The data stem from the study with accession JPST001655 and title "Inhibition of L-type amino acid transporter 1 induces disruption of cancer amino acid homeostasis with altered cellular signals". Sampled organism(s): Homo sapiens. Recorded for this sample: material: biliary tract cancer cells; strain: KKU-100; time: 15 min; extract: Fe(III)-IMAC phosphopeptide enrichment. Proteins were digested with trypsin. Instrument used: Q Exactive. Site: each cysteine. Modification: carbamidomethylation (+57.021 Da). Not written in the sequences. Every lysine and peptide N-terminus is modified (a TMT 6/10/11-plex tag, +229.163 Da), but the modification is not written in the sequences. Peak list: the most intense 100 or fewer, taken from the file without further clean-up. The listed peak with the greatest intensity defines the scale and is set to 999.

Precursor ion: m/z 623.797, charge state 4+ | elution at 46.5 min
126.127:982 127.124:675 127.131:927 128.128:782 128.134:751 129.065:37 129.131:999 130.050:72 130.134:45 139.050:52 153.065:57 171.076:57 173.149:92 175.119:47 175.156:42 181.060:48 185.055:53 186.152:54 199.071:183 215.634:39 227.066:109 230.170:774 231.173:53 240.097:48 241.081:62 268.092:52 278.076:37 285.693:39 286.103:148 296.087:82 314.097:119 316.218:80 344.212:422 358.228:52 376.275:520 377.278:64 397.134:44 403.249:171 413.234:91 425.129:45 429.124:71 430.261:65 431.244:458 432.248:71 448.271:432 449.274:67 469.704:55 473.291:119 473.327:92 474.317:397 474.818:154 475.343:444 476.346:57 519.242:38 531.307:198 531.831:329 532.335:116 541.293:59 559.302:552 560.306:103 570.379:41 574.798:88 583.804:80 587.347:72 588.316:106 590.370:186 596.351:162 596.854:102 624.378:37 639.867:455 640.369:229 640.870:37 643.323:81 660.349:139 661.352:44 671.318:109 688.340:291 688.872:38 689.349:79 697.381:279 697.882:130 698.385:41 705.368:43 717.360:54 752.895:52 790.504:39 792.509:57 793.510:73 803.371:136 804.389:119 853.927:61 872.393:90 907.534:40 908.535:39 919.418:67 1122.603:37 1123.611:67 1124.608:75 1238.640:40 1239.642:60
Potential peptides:
1. NSQEDS[Phospho]EDSEDKDVK	high, 98%
Chemical formula: C90[13C]12H166N22[15N]3O44P
Theoretical neutral mass: 2491.1572 Da
Order not fixed by the main ion series: S6-E7
Peak assignments: y1 +K (376.275); y2 +V (475.343); y3 +D (590.370); y4^2 +K (474.317); y5^2 +D (531.831); y6^2 +E (596.351); y7^2 +S (639.867); y8^2 +D (697.381); b1 +N (344.212); b2 +S (431.244); b3 +Q (559.302); b4 +E (688.340); b5 +D (803.371); y6-H2O^2 (587.347); y8-NH3^2 (688.872); y9-H2O^2 (752.895); y11-H3PO4^2 (853.927); b2-H2O (413.234); b3-H2O (541.293); b4-NH3 (671.318); b6-H3PO4 (872.393); a1 (316.218); a2 (403.249); a3 (531.307); a4 (660.349); int. DK (473.291); int. DKD (588.316); int. EDKD (717.360); cleaved tag (230.170); reporter ion (126.127); reporter ion (127.124); reporter ion (127.131); reporter ion (128.128); reporter ion (128.134); reporter ion (129.131); reporter ion (130.134); cleaved tag M+1 (231.173); y1 M+1 (377.278); b2 M+1 (432.248); y4^2 M+1 (474.818); y2 M+1 (476.346); y5^2 M+1 (532.335); b3 M+1 (560.306); y6^2 M+1 (596.854); y7^2 M+1 (640.369); y7^2 M+2 (640.870); a4 M+1 (661.352); b4 M+1 (689.349); y8^2 M+1 (697.882); y8^2 M+2 (698.385)